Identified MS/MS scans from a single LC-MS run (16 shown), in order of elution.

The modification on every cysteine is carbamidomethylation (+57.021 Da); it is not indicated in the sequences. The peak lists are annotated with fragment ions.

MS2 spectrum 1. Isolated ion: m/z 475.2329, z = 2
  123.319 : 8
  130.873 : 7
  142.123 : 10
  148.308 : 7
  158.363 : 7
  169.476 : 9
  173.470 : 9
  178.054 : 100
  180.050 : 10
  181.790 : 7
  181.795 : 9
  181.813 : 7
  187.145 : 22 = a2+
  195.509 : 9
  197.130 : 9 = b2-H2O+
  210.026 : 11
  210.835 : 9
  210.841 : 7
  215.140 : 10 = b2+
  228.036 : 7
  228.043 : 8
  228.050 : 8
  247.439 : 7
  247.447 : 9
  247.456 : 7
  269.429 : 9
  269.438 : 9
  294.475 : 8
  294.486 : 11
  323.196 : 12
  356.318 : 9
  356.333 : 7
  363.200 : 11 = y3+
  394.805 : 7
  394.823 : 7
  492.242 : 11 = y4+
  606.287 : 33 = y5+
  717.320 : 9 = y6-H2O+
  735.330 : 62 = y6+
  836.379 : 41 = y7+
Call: LTENETSR, 0.99
Elemental formula: C37H64N12O17 | Share of listed intensity explained: 37% | Protein's organism: Kuenenia stuttgartiensis

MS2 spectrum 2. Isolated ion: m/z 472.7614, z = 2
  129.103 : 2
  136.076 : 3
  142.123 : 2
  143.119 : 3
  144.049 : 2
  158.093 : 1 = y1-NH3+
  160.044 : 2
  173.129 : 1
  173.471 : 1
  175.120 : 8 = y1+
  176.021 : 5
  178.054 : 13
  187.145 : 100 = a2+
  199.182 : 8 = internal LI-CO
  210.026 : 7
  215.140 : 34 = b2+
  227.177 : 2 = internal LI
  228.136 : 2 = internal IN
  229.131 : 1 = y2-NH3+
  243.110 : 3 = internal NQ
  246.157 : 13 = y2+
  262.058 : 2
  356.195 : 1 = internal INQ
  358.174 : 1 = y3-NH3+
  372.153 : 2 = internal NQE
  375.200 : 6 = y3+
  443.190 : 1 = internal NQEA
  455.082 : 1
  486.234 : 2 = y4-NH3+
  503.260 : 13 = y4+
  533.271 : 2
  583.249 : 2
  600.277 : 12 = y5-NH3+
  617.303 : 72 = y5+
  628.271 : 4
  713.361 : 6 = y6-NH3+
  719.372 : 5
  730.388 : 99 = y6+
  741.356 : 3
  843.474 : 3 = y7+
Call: TLINQEAR, 0.99
Elemental formula: C39H69N13O14 | Share of listed intensity explained: 86% | Protein's organism: Kuenenia stuttgartiensis

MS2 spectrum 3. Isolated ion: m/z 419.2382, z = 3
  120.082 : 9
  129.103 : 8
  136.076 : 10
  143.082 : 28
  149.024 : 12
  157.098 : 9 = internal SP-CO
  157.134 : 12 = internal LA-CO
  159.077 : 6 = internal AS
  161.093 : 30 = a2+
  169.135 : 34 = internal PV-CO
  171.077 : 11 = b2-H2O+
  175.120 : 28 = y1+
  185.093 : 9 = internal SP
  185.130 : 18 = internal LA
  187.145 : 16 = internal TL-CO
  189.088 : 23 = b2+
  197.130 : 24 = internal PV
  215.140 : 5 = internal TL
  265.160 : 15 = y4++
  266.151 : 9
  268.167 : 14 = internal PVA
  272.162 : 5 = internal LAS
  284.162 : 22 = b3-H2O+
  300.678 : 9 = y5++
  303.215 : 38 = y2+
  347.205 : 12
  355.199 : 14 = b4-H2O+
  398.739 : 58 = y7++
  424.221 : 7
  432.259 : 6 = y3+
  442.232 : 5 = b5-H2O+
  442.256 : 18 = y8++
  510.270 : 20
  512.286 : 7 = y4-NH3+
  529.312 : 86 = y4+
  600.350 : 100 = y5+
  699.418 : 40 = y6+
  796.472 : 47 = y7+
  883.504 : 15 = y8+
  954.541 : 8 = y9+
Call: STLASPVAPEKR, 0.99
Elemental formula: C54H94N16O18 | Share of listed intensity explained: 87% | Protein's organism: Kuenenia stuttgartiensis

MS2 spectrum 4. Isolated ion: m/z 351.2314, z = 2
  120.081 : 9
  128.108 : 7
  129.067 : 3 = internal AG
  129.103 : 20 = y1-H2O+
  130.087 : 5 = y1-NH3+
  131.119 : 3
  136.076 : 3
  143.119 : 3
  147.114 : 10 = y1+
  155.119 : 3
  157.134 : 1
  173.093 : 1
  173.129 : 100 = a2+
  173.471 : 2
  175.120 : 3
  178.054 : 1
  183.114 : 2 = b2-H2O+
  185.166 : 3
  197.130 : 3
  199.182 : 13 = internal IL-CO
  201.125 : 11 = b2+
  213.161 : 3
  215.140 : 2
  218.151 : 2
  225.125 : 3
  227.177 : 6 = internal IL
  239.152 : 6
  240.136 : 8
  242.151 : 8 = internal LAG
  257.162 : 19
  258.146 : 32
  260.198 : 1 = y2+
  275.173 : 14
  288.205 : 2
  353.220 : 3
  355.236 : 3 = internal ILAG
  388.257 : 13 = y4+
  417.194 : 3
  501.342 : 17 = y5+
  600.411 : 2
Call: SILAGIK, 0.90
Elemental formula: C32H60N8O9 | Share of listed intensity explained: 60% | Protein's organism: Kuenenia stuttgartiensis

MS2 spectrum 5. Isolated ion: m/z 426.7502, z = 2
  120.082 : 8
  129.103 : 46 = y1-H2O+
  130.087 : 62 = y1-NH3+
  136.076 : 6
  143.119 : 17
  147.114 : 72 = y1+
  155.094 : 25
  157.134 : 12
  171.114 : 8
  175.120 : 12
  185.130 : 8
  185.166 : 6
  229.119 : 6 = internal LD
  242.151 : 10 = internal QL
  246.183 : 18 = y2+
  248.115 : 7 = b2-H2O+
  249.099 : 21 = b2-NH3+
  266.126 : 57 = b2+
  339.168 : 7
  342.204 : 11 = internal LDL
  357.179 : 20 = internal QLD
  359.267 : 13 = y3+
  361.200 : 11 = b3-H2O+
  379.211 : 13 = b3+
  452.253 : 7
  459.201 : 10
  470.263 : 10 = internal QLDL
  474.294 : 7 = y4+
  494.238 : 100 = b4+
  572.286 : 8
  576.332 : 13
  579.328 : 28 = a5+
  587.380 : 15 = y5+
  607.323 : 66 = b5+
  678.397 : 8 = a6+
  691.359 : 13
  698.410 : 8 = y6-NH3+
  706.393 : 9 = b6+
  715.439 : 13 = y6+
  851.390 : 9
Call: HQLDLVK, 0.99
Elemental formula: C38H65N11O11 | Share of listed intensity explained: 79% | Protein's organism: Kuenenia stuttgartiensis

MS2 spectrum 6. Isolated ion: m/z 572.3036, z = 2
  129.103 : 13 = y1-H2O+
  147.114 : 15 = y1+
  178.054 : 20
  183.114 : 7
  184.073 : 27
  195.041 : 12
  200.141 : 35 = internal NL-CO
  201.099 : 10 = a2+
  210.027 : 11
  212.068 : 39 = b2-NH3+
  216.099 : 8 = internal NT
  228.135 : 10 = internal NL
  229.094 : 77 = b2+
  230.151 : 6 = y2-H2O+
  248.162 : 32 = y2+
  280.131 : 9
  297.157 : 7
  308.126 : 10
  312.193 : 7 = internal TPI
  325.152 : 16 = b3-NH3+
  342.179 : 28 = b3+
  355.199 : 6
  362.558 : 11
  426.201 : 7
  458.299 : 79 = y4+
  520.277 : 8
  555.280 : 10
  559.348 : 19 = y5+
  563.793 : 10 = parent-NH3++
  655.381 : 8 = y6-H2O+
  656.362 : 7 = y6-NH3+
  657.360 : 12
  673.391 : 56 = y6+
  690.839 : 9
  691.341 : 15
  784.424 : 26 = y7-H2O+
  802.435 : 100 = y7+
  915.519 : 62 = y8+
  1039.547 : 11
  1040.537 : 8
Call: NNLENTPITK, 0.99
Elemental formula: C48H82N14O18 | Share of listed intensity explained: 77% | Protein's organism: Kuenenia stuttgartiensis

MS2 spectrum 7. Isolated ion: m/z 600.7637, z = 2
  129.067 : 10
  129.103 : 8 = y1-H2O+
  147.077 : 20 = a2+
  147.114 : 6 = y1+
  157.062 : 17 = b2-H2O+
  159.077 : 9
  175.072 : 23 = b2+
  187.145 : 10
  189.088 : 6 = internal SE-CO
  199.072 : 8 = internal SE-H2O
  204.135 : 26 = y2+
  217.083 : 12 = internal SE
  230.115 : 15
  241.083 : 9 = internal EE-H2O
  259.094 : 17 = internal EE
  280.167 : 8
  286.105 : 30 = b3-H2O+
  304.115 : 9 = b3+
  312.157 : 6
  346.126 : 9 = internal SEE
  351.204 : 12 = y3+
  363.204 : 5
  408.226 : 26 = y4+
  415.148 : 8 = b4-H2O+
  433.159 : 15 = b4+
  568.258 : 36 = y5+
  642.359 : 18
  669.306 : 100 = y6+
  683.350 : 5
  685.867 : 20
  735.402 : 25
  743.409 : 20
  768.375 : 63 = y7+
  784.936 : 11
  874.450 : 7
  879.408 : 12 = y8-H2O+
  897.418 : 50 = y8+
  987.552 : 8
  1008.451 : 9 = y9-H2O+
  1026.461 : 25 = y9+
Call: SSEEVTCGFGK, 0.99
Elemental formula: C49H77N13O20S | Share of listed intensity explained: 76% | Protein's organism: Kuenenia stuttgartiensis

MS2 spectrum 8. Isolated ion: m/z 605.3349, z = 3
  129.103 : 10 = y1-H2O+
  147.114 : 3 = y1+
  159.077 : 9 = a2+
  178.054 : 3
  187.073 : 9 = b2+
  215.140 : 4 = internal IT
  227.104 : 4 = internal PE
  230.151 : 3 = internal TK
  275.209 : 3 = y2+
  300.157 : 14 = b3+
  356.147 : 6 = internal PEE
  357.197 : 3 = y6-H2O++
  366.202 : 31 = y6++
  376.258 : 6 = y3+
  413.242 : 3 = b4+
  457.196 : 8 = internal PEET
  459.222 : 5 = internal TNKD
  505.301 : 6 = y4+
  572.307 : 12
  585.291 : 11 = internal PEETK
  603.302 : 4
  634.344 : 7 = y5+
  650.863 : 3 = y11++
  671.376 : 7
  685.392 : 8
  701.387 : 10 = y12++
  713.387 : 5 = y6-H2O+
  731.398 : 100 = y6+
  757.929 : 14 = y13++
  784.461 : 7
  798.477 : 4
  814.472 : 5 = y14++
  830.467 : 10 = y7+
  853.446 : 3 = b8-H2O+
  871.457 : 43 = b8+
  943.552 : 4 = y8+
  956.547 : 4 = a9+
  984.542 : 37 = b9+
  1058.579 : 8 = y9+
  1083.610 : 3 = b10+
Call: DAIITNKDIVPEETKK, 0.99
Elemental formula: C79H136N20O28 | Share of listed intensity explained: 90%

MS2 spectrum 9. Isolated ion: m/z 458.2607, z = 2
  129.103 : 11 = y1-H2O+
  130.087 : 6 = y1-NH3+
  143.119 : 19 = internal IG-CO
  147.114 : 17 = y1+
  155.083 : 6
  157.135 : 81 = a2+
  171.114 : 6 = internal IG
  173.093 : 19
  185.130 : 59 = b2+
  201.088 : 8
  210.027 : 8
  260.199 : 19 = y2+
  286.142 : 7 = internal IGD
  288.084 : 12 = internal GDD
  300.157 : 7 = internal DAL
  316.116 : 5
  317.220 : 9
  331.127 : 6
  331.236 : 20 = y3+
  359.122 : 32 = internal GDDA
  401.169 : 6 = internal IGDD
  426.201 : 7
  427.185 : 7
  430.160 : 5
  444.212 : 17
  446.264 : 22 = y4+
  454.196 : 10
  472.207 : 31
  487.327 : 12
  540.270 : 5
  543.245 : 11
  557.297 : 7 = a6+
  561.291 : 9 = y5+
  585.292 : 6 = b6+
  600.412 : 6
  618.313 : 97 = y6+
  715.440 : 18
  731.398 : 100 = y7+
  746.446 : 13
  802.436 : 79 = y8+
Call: IAIGDDALK, 0.99
Elemental formula: C40H70N10O14 | Share of listed intensity explained: 75% | Protein's organism: Kuenenia stuttgartiensis

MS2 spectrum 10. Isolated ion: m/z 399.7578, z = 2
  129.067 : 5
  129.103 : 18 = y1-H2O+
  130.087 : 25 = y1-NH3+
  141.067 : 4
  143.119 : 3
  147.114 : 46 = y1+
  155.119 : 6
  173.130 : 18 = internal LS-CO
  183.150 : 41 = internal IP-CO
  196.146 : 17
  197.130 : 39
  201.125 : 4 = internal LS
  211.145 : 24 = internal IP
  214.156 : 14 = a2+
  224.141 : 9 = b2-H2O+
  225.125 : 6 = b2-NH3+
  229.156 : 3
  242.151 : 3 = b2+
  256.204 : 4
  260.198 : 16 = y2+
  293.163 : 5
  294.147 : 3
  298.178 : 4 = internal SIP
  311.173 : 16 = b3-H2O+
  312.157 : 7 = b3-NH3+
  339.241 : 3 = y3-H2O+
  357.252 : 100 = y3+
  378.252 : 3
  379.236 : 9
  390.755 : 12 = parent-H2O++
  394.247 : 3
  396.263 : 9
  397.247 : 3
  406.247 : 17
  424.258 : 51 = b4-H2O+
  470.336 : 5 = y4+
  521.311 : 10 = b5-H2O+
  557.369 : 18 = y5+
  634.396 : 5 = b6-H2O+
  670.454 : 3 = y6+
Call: QLSIPIK, 0.99
Elemental formula: C37H67N9O10 | Share of listed intensity explained: 77% | Protein's organism: Kuenenia stuttgartiensis

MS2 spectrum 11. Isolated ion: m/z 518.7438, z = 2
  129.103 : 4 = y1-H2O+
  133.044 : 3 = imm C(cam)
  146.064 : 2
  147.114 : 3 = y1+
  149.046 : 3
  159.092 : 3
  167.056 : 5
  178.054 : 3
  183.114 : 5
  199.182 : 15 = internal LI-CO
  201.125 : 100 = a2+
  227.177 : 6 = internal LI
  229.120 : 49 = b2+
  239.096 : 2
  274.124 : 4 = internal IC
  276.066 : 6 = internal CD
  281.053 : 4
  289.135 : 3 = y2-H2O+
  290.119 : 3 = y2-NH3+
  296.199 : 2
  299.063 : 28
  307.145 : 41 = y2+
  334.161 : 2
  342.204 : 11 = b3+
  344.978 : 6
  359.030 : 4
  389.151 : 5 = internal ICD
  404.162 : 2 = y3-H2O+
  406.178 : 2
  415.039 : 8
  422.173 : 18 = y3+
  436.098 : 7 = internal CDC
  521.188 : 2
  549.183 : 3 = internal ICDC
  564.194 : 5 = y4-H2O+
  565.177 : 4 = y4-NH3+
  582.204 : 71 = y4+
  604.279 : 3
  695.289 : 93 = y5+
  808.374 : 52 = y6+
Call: DLIICDCK, 0.99
Elemental formula: C42H73N11O15S2 | Share of listed intensity explained: 85% | Protein's organism: Kuenenia stuttgartiensis

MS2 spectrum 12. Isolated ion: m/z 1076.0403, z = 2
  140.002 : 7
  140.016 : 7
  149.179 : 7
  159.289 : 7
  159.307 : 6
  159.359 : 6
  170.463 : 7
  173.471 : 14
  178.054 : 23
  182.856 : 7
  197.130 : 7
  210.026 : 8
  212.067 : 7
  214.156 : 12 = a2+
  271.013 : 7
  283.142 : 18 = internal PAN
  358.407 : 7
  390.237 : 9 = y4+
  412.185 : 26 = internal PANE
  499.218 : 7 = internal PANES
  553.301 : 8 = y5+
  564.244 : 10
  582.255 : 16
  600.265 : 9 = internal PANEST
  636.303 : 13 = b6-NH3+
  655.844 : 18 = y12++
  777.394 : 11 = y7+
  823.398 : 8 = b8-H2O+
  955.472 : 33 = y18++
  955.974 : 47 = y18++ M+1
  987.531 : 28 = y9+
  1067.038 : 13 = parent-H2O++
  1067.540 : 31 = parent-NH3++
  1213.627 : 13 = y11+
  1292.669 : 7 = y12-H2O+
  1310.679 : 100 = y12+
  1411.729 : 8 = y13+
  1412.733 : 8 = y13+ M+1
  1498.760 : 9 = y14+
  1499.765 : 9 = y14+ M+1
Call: QLPANESTPPEPLSHYGVSK, 0.90
Elemental formula: C95H147N25O32 | Share of listed intensity explained: 75% | Protein's organism: Kuenenia stuttgartiensis

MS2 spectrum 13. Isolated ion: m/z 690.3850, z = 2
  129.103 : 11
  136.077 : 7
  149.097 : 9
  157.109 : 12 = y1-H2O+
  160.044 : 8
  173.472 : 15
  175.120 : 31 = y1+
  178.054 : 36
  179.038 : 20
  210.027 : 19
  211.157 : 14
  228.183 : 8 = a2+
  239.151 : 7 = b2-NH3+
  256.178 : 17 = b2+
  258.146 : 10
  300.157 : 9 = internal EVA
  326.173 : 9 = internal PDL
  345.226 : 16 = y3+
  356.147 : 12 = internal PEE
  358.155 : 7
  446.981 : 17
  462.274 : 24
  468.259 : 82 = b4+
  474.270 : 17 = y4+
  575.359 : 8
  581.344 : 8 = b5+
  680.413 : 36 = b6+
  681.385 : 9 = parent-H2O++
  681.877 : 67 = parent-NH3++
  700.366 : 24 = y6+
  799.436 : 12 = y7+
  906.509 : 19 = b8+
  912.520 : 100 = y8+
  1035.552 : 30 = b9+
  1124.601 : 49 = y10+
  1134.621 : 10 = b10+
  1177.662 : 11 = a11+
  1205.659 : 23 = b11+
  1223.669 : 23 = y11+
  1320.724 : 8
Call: RVPDLVPEEVAR, 0.99
Elemental formula: C60H102N18O19 | Share of listed intensity explained: 75% | Protein's organism: Kuenenia stuttgartiensis

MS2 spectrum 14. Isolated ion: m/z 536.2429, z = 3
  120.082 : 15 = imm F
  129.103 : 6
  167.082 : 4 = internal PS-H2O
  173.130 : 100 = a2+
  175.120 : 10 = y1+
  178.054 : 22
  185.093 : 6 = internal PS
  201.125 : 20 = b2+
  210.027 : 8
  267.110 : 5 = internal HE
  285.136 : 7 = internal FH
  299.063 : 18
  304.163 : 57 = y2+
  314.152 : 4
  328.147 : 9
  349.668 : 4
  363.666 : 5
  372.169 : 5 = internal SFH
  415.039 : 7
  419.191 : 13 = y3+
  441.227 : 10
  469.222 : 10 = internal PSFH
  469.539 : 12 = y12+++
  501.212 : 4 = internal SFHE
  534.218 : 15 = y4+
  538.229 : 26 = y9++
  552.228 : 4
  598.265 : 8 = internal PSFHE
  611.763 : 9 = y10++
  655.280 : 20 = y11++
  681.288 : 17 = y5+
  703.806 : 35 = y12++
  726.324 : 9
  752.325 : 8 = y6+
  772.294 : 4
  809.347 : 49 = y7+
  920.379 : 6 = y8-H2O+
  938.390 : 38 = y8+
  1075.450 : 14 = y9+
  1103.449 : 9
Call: SLPSFHEGAFDDER, 0.99
Elemental formula: C70H99N19O25 | Share of listed intensity explained: 81% | Protein's organism: Kuenenia stuttgartiensis

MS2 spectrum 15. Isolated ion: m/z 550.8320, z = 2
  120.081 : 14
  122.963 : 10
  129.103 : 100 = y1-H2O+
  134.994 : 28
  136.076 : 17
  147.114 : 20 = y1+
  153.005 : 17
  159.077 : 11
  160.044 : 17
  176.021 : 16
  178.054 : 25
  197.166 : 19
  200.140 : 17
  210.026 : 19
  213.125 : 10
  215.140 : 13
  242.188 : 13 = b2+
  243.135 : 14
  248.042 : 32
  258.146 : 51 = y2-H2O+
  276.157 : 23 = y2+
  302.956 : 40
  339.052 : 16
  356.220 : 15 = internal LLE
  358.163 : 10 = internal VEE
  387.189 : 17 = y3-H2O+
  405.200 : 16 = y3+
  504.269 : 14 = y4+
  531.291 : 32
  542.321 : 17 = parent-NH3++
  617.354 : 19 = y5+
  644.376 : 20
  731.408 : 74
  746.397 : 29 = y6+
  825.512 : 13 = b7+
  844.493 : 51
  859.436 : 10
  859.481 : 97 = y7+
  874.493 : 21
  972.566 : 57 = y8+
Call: KLLELVEEK, 0.99
Elemental formula: C50H89N11O16 | Share of listed intensity explained: 48% | Protein's organism: Kuenenia stuttgartiensis

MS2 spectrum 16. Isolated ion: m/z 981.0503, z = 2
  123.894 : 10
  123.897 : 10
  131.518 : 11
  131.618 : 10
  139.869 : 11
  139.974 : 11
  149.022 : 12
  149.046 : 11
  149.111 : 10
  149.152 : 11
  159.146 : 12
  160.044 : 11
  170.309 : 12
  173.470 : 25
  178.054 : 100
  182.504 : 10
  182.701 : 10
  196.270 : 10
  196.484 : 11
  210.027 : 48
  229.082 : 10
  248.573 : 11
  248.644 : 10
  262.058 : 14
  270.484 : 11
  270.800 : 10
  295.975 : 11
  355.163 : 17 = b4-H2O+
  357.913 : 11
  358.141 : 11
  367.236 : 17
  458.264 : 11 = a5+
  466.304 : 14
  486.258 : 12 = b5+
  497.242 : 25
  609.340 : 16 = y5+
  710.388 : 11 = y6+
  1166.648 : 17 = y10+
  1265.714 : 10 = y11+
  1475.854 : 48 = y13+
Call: DVTGLPIVTEILTPEHVK, 0.90
Elemental formula: C89H149N21O28 | Share of listed intensity explained: 22% | Protein's organism: Kuenenia stuttgartiensis

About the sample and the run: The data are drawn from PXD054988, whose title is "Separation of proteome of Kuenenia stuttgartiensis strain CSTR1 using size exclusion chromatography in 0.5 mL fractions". The sample is from Candidatus Kuenenia stuttgartensis. The sample: run type: fraction series; strain: CSTR1; material: cell extract; extract: size exclusion fraction F17 (0.5 mL); fraction: F17. Proteins were digested with trypsin. The instrument was Orbitrap Fusion, and the fragmentation method was HCD.